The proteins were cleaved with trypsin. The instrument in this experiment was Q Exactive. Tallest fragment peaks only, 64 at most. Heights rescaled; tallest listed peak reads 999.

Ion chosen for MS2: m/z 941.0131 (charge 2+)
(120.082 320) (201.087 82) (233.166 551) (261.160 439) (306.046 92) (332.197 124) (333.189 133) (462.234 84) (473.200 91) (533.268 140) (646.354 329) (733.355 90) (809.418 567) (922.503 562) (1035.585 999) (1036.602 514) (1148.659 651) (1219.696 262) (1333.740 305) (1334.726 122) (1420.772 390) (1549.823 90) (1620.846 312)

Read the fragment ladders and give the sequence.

The neutral mass is 1880.012 Da for the 2+ precursor at m/z 941.0131.

y ladder (C-terminus first), start = water + proton (19.018):
y 333.189: +314.171 = a gap that may be K + W (this step gives no order)
y 462.234: +129.045 = E
y 533.268: +71.034 = A
y 646.354: +113.086 = L/I
y 809.418: +163.064 = Y
y 922.503: +113.085 = L/I
y 1035.585: +113.082 = L/I
y 1148.659: +113.074 = L/I
y 1219.696: +71.037 = A
y 1333.740: +114.044 = N
y 1420.772: +87.032 = S
y 1549.823: +129.051 = E
y 1620.846: +71.023 = A
Step from the last y ion to MH+: 260.17 = a gap, not read here

We read the b series from the N-terminus, starting from a proton (1.007):
b2 261.160: +260.153 = a gap that may be F + L/I (this step gives no order)
b3 332.197: +71.037 = A
b 733.355: +401.158 = a gap, not read here

What the steps support is <gap 260.153>AESNALLLYLAE<gap 314.171>; they leave the rest open. L = Leu or Ile.

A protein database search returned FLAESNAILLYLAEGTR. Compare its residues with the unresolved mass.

- FL: calculated 260.152, observed 260.153
- GTR: calculated 314.170, observed 314.171
The whole peptide comes to 1880.004 Da, against 1880.012 measured.

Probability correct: 0.99
What each peak is: F immonium 120.082; int(AE) 201.087; a(2) 233.166; b(2) 261.160; b(3) 332.197; y(3) 333.189; y(4) 462.234; y(5) 533.268; y(6) 646.354; b(7) 733.355; y(7) 809.418; y(8) 922.503; y(9) 1035.585; y(10) 1148.659; y(11) 1219.696; y(12) 1333.740; y(13) 1420.772; y(14) 1549.823; y(15) 1620.846